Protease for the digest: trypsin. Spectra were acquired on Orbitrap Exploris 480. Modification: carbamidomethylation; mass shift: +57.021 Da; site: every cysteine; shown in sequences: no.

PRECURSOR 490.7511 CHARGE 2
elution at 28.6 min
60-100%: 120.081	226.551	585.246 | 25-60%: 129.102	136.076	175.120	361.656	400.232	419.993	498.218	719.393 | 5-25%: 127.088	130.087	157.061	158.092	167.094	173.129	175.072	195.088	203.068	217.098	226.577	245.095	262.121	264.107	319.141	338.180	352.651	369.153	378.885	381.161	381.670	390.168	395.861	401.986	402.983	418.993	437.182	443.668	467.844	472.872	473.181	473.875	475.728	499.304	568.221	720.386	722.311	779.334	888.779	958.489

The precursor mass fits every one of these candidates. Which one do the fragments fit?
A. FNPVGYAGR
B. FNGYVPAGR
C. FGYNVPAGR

B.

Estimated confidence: 99%
Ion assignments: 120.081 = Imm-F; 136.076 = Imm-Y; 158.092 = y1-NH3; 175.120 = y1; 245.095 = b2-NH3; 262.121 = b2; 319.141 = b3; 400.232 = y4; 499.304 = y5; 719.393 = y7